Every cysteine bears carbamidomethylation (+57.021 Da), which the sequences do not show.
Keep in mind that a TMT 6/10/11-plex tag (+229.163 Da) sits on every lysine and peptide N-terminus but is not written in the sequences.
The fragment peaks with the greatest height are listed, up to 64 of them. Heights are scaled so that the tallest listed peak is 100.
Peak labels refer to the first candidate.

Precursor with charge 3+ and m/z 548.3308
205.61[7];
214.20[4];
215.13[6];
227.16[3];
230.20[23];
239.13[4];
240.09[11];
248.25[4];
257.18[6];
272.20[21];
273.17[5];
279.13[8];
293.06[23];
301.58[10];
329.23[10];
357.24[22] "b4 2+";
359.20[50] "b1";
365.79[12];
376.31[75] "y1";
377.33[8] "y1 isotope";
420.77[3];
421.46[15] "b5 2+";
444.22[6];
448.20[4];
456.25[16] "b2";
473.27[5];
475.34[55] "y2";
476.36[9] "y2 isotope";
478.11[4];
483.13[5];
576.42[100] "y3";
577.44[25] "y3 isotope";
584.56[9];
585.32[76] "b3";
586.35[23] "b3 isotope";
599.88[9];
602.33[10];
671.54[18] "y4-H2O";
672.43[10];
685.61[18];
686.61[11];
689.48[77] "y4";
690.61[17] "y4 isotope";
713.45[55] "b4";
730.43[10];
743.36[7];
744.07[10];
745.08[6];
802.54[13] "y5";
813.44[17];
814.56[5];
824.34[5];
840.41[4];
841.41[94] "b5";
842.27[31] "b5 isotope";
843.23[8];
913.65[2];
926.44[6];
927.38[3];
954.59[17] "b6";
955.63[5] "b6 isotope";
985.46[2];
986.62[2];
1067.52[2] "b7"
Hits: {"EPEQQILTVK": "99%"}
Modifications: only the fixed ones
Elemental formula: C68[13C]8H129N15[15N]2O22
Precursor mass error: -0.1 ppm
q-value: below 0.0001
Protein's organism: Mus musculus
Order not shown by the fragments: none

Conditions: Taxon: Mus musculus. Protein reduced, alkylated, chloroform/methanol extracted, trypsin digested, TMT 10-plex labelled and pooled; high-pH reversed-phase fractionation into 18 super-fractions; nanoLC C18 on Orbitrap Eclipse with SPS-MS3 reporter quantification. Digestion protease: trypsin. Spectra from Orbitrap Eclipse. Expect fragment mass errors of up to 0.5 m/z.